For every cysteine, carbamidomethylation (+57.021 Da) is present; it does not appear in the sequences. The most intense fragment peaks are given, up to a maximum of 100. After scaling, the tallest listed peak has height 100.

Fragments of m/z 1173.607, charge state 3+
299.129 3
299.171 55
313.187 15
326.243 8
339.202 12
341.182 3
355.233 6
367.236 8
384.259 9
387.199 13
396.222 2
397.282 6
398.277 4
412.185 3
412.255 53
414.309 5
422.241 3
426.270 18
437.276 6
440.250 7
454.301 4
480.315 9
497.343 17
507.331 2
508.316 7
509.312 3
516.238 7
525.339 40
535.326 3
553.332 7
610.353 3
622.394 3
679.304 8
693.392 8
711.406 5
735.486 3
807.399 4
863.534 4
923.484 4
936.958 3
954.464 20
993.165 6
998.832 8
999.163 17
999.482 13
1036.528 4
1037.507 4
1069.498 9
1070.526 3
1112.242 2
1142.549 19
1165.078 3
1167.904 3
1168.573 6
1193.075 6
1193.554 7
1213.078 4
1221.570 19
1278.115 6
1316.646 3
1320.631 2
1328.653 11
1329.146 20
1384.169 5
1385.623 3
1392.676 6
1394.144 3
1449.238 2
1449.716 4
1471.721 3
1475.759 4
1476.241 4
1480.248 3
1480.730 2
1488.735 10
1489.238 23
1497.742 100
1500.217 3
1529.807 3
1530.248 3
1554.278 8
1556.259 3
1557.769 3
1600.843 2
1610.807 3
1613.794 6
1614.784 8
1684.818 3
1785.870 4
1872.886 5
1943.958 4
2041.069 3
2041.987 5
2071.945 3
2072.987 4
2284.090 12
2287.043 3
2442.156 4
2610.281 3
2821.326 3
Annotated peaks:
387.199,y3
516.238,y4
679.304,y5
807.399,y6
954.464,y7
1069.498,y8
1168.573,y9
1613.794,y14
1684.818,y15
1785.870,y16
1872.886,y17
936.958,y17(2+)
1943.958,y18
2284.090,y21
1142.549,y21(2+)
1193.075,y22(2+)
2442.156,y23
1221.570,y23(2+)
1278.115,y24(2+)
1328.653,y25(2+)
1392.676,y26(2+)
1449.238,y27(2+)
1497.742,y28(2+)
1554.278,y29(2+)
1610.807,y30(2+)
299.171,b3
412.255,b4
525.339,b5
622.394,b6
735.486,b7
863.534,b8
1213.078,y23-NH3(2+)
1384.169,y26-NH3(2+)
1488.735,y28-H2O(2+)
1489.238,y28-NH3(2+)
507.331,b5-H2O
508.316,b5-NH3
384.259,a4
497.343,a5
313.187,AQL internal
339.202,PLQ internal
355.233,QLL internal
412.185,PDQA internal
426.270,AQLL internal
440.250,PLQT internal
553.332,PLQTL internal
610.353,PLQTLG internal
1329.146,y25(2+)+i
1614.784,y14+i
Top hit: VAQLLPLQTLGTPDQASTAGSTSLVDFKYEPDR, probability 99%
PTMs: none | Calculated monoisotopic mass: 3517.7940 Da | Share of listed intensity explained: 73% | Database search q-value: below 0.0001 | Source protein: ATP synthase gamma chain (atpG, Q1CX34) | Position in protein: 186-218 | Protein's organism: Myxococcus xanthus | Order not fixed by the main ion series: V1-Q3, P13-Q15, G20-L24, P31-R33

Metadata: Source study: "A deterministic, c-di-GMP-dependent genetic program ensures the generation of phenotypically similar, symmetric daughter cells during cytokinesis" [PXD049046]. The specimen is from Myxococcus xanthus. Experimental condition: material: cells; treatment: biotin 100 µM and cephalexin 35 µg/ml; time: 4 h; medium: 1% CTT liquid medium; extract: streptavidin enrichment of biotinylated proteins, on-bead tryptic digest. Proteolytic enzyme: trypsin. The peptide ions were fragmented by HCD; the mass spectrometer was Orbitrap Exploris 480.